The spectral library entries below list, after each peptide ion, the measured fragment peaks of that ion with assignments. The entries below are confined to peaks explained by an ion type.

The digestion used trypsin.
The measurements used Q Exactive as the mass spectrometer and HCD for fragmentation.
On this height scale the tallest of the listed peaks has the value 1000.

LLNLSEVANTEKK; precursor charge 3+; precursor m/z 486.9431
102.055;110 "E immonium"
129.102;416 "y1-H2O"
130.086;169 "y1-NH3"
147.112;236 "y1"
199.180;1000 "a2"
227.175;275 "b2"
275.207;190 "y2"
297.155;78 "internal NLS-H2O"
315.165;59 "internal NLS"
316.150;105 "internal SEV"
341.218;146 "b3"
503.264;96 "y9++"
505.297;80 "y4"
559.806;91 "y10++"
616.827;93 "y11++"
619.340;154 "y5"
673.368;57 "y12++"
690.376;314 "y6"
789.445;254 "y7"
918.486;153 "y8"
1005.520;483 "y9"
P(correct): 0.99

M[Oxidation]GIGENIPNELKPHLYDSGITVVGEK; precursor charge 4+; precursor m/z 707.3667
200.139;240 "internal NI-CO"
201.123;76 "internal TV"
205.064;554 "b2"
212.103;419 "internal PN"
226.082;104 "internal EN-H2O"
226.155;155 "internal KP"
228.134;82 "internal NI"
235.119;265 "internal PH"
244.093;233 "internal EN"
254.150;312 "b3-CH4SO"
258.145;100 "y2-H2O"
276.155;78 "y2"
283.103;71 "internal GEN-H2O"
290.153;223 "a3"
301.114;742 "internal GEN"
311.172;77 "b4-CH4SO"
318.148;898 "b3"
333.177;538 "y3"
341.146;630 "internal PNE"
357.177;151 "internal ENI"
375.170;93 "b4"
414.199;188 "internal IGEN"
432.245;499 "y4"
440.214;84 "b5-CH4SO"
454.230;402 "internal ENIP"
504.213;134 "b5"
531.314;156 "y5"
554.257;410 "b6-CH4SO"
582.325;213 "internal PNELK"
600.244;70 "b6-H2O"
601.228;179 "b6-NH3"
618.255;467 "b6"
626.293;86 "internal PHLYD"
632.361;407 "y6"
667.341;290 "b7-CH4SO"
699.372;348 "y19+++"
703.345;85 "a7"
731.339;219 "b7"
757.896;200 "y14++"
802.468;162 "y8"
821.943;77 "y15++"
822.446;129 "y15++ isotope"
878.487;109 "y16++"
889.499;357 "y9"
943.007;120 "y17++"
1000.029;174 "y18++"
1004.527;355 "y10"
1040.048;150 "y19-NH3++"
1048.555;1000 "y19++"
1167.591;346 "y11"
1280.674;151 "y12"
1514.786;653 "y14"
P(correct): 0.99

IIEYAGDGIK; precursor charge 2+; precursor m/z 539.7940
84.045;40 "E-H2O immonium"
84.081;138 "K-NH3 immonium"
86.097;1000 "L/I immonium"
88.040;14 "D immonium"
101.071;36 "internal AG-CO"
102.055;22 "E immonium"
129.066;24 "internal AG"
129.102;259 "y1-H2O"
130.086;101 "y1-NH3"
136.076;84 "Y immonium"
143.118;52 "internal GI-CO"
147.113;172 "y1"
171.113;29 "internal GI"
199.180;259 "a2"
215.139;25 "internal IE-CO"
227.175;66 "b2"
243.134;31 "internal IE"
317.218;53 "y3"
489.267;30 "y5"
560.305;37 "y6"
723.367;50 "y7"
834.397;24 "y8-H2O"
852.409;103 "y8"
965.493;22 "y9"
P(correct): 0.99

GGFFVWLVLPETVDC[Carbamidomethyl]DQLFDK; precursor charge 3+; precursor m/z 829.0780
173.128;188 "internal TV-CO"
183.149;105 "internal LP-CO"
185.164;217 "internal LV-CO"
199.107;362 "internal PE-CO"
201.123;85 "internal TV"
211.144;124 "internal LP"
213.159;204 "internal LV"
219.149;335 "internal FV-CO"
227.102;532 "internal PE"
244.092;84 "internal DQ"
247.144;166 "internal FV"
262.118;583 "b3"
262.139;425 "y2"
272.175;341 "internal WL-CO"
276.064;161 "internal DC[Carbamidomethyl]"
286.155;196 "internal VW"
300.170;575 "internal WL"
310.139;317 "internal PET-H2O"
328.149;326 "internal PET"
340.186;85 "internal LPE"
381.192;341 "a4"
399.239;579 "internal VWL"
404.123;102 "internal C[Carbamidomethyl]DQ"
409.186;257 "b4"
409.208;549 "y3"
427.218;86 "internal PETV"
433.223;102 "internal FVW"
480.261;293 "a5"
498.305;87 "internal VWLV"
508.255;301 "b5"
512.321;83 "internal WLVL"
519.150;156 "internal DC[Carbamidomethyl]DQ"
522.293;216 "y4"
542.246;178 "internal PETVD"
546.309;109 "internal FVWL"
633.322;102 "y5-NH3"
650.351;242 "y5"
694.331;180 "b6"
724.820;247 "y12-H2O++"
733.826;519 "y12++"
765.379;236 "y6"
779.425;93 "a7"
790.363;210 "y13++"
807.417;299 "b7"
906.487;226 "b8"
925.408;403 "y7"
1019.570;113 "b9"
1040.434;1000 "y8"
1139.502;336 "y9"
1240.550;405 "y10"
1369.597;131 "y11"
1370.593;164 "y11 isotope"
1448.632;96 "y12-H2O"
1466.644;558 "y12"
P(correct): 0.99

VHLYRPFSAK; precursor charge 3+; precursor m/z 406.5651
86.097;1000 "L/I immonium"
110.072;616 "H immonium"
112.087;27 "R-NH3 immonium"
120.081;88 "F immonium"
129.102;521 "y1-H2O"
130.086;339 "y1-NH3"
136.076;461 "Y immonium"
147.113;316 "y1"
209.140;147 "a2"
218.150;68 "y2"
223.155;135 "internal HL-CO"
237.134;329 "b2"
251.150;133 "internal HL"
305.182;33 "y3"
350.219;37 "b3"
373.541;338 "y9+++"
433.256;49 "internal LYR"
434.737;90 "y7++"
491.279;242 "y8++"
549.301;40 "y5"
559.808;68 "y9++"
868.468;70 "y7"
981.547;29 "y8"
P(correct): 0.99

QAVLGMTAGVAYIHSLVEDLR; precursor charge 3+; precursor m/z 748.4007
171.112;77 "internal AV"
172.108;233 "a2"
175.119;208 "y1"
182.092;241 "b2-H2O"
185.165;84 "internal VL-CO"
200.103;419 "b2"
201.123;69 "internal SL"
213.159;74 "internal VL"
228.134;102 "internal AGV"
230.113;64 "internal TAG"
270.181;59 "internal VLG"
271.176;94 "a3"
272.106;70 "internal GMT-H2O"
281.160;215 "b3-H2O"
282.145;194 "b3-NH3"
288.202;1000 "y2"
290.116;64 "internal GMT"
299.171;573 "b3"
395.228;93 "b4-NH3"
403.230;71 "y3"
452.249;194 "b5-NH3"
484.761;97 "y8++"
532.272;59 "y4"
631.340;112 "y5"
658.352;64 "y11++"
736.397;93 "y13++"
744.423;103 "y6"
771.916;67 "y14++"
772.418;88 "y14++ isotope"
811.413;64 "b9-H2O"
822.438;115 "y15++"
831.456;434 "y7"
916.467;114 "y17++"
968.515;502 "y8"
973.012;77 "y18++"
981.519;67 "b11-H2O"
1081.599;251 "y9"
1144.582;65 "b12-H2O"
1244.663;261 "y10"
1315.700;351 "y11"
1471.788;126 "y13"
P(correct): 0.99